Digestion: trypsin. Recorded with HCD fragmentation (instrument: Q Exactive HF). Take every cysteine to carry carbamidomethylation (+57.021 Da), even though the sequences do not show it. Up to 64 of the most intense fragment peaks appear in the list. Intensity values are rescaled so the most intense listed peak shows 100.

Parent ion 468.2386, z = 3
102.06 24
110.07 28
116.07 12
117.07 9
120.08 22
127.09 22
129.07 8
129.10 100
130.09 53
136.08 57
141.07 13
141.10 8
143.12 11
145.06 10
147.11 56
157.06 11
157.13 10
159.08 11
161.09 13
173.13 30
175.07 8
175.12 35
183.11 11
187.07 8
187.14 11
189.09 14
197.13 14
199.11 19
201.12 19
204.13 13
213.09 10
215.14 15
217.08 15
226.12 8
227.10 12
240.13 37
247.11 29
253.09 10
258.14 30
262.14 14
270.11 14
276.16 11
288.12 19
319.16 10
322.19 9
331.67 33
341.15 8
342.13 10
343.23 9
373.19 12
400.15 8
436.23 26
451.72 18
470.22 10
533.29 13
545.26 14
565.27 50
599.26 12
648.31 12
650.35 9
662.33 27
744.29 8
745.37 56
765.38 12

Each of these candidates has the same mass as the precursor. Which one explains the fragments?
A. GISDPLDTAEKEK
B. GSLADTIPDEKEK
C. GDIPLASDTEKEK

B, peptide GSLADTIPDEKEK. b and y ions matched: 5 for A, 9 for B and 3 for C.

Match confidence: secure, 99%
Ion assignments:
129.10 y_1-H2O
147.11 y_1
745.37 y_6
130.09 y_1-NH3
240.13 b_3-H2O
258.14 b_3
102.06 imm. E
288.12 internal-ADT
545.26 b_6
270.11 internal-ADT-H2O
533.29 y_4
599.26 internal-PDEKE
373.19 y_6++
648.31 y_5
276.16 y_2
342.13 internal-PDE
470.22 internal-PDEK
145.06 b_2
117.07 a_2